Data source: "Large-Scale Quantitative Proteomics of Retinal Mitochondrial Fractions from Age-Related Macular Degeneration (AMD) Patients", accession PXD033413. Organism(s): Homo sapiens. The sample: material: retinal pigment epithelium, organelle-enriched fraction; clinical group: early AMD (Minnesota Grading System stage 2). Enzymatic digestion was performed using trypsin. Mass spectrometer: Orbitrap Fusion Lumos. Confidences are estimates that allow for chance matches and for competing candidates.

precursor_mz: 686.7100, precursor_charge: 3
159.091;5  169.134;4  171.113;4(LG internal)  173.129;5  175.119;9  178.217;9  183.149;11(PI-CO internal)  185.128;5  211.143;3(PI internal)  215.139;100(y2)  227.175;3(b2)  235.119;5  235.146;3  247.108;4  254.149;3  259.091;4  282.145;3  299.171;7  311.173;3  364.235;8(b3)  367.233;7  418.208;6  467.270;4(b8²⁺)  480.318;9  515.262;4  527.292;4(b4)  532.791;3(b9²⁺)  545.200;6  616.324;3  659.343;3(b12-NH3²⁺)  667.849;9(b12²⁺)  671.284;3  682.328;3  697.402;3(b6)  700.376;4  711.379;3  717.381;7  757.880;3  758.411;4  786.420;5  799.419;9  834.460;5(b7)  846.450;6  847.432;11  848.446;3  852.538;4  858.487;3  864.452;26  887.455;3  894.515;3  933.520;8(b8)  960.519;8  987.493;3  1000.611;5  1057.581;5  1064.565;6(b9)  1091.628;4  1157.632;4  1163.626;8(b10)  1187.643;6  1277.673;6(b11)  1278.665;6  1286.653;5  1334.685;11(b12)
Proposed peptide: LLHYLGHVMVNGPTTPIPV
Estimated probability: 0.99
Mods: none; Chemical formula: C96H152N24O24S; Theoretical neutral mass: 2057.1132 Da; Precursor error: -2.4 ppm; Explained intensity: 44%; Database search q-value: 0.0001; Protein match: Pyruvate carboxylase, mitochondrial (PC, P11498)